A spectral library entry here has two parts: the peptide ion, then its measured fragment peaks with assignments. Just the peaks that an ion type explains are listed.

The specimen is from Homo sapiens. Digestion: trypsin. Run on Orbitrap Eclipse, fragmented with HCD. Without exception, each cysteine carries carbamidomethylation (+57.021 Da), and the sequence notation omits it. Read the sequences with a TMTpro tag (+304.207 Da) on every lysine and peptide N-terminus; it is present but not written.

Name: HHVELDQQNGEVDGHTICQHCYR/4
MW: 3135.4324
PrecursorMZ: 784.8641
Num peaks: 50
110.07 566 imm(H)
167.09 48 int GH-CO
175.12 129 y1
195.09 66 int GH
209.14 70 int HV-CO
229.12 65 int VE
237.13 52 int HV
244.09 67 int DQ
290.17 999 b2++
338.18 65 y2
339.70 376 b3++
357.18 51 int LDQ
404.22 856 b4++
411.16 49 int DGHT
414.28 149 a1
442.27 978 b1
460.77 149 b5++
498.21 187 y3
509.27 50 b6-H2O++
518.28 538 b6++
551.33 89 a2
579.33 390 b2
582.31 235 b7++
628.77 66 y9-H2O++
635.27 200 y4
637.78 70 y9++
646.34 112 b8++
657.28 58 y10-H2O++
666.29 160 y10++
678.40 118 b3
723.36 49 b10-NH3++
723.80 65 y11++
763.33 130 y5
773.33 50 y12++
787.88 52 b11-NH3++
807.44 63 b4
866.37 97 y14++
923.36 386 y6
978.90 79 y16-NH3++
1035.55 92 b6
1036.44 308 y7
1042.93 122 y17-NH3++
1120.46 60 y8-NH3
1137.49 463 y8
1165.50 65 y19++
1221.52 97 y20-NH3++
1274.54 78 y9
1314.55 51 y10-NH3
1331.56 187 y10
1446.59 154 y11
Assignment confidence: firm, 99%